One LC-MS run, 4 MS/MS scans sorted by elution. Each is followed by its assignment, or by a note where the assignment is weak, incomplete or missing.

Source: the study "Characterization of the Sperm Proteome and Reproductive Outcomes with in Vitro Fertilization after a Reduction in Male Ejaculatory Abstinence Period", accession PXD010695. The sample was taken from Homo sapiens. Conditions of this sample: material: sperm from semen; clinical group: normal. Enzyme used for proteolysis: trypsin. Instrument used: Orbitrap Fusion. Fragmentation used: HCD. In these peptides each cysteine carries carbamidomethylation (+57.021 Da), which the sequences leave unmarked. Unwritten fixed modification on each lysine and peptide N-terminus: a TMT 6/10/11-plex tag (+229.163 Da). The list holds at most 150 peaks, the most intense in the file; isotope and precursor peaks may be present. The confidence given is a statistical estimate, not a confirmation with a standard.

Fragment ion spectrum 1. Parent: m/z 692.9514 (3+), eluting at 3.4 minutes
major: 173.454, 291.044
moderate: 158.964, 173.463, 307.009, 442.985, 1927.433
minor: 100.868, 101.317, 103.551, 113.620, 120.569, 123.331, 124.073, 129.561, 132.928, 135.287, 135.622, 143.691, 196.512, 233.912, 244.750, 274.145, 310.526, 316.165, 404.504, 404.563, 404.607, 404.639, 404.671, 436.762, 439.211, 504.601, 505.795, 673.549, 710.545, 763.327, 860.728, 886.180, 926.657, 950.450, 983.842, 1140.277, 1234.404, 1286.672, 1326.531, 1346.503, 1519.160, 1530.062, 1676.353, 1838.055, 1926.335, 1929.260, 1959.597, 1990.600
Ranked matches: unknown

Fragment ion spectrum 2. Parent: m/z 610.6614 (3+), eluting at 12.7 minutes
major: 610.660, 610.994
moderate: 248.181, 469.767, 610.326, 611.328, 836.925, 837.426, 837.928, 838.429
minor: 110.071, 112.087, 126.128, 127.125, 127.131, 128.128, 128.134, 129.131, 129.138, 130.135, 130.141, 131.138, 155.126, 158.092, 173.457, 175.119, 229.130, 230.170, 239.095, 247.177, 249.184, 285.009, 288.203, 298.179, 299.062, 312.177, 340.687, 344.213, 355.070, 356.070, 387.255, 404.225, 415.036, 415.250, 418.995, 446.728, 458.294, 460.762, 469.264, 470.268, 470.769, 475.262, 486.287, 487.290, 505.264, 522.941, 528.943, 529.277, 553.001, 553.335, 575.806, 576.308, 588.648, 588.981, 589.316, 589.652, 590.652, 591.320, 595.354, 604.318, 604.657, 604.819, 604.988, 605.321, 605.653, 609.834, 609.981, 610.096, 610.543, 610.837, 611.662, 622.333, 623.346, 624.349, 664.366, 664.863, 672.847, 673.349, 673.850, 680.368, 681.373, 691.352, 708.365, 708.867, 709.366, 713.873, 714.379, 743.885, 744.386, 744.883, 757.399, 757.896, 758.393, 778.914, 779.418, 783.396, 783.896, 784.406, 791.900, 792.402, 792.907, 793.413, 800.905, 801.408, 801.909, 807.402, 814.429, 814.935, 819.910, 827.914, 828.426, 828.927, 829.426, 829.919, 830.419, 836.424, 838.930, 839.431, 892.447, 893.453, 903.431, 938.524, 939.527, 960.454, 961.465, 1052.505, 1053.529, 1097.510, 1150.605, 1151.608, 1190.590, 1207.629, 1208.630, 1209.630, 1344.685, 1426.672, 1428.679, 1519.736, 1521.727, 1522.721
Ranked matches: unassigned

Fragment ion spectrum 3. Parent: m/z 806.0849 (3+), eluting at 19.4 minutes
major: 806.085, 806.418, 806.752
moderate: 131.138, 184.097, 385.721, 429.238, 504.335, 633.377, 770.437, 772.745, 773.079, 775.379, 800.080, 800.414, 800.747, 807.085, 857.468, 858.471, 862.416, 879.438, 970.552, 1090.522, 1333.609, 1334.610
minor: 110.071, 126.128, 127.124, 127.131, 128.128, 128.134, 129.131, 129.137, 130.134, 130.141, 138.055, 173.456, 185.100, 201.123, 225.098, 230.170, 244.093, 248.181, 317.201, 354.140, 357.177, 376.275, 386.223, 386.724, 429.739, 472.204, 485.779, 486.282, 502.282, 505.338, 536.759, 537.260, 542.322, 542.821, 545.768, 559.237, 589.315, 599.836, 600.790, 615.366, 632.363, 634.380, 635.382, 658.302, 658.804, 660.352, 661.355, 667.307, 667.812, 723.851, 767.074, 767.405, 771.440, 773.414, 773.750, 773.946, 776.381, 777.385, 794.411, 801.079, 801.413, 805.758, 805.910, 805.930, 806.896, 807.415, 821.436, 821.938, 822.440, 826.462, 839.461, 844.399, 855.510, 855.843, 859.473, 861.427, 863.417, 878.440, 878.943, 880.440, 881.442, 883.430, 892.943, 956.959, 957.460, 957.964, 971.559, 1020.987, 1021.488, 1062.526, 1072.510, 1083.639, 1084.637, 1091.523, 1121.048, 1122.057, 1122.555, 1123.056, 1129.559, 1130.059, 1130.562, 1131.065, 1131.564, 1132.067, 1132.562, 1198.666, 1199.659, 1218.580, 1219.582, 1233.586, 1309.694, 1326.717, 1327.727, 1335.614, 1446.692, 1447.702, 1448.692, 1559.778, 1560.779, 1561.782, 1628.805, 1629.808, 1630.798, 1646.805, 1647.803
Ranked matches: unidentified

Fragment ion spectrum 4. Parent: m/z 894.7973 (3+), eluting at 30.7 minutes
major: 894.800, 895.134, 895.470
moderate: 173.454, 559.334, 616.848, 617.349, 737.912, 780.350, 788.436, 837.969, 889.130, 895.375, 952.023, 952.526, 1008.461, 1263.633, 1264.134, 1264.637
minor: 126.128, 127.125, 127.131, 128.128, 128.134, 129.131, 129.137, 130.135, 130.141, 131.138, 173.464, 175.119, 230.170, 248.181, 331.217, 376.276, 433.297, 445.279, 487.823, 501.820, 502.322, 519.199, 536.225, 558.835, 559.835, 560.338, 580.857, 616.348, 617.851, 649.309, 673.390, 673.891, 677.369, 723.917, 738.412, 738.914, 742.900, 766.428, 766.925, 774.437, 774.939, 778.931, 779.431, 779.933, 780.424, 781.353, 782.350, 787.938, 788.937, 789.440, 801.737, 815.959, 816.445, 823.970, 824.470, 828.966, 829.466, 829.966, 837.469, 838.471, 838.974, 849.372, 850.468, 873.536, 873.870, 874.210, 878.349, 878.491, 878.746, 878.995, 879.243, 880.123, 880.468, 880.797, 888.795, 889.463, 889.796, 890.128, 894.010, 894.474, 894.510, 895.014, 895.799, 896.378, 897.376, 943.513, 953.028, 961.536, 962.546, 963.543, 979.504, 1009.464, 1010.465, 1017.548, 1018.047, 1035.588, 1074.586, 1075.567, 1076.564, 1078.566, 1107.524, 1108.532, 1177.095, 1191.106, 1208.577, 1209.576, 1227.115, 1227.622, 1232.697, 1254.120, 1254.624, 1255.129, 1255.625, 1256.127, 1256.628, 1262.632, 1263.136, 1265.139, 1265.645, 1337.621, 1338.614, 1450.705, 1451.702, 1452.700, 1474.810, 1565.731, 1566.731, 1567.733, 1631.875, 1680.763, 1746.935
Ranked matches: unassigned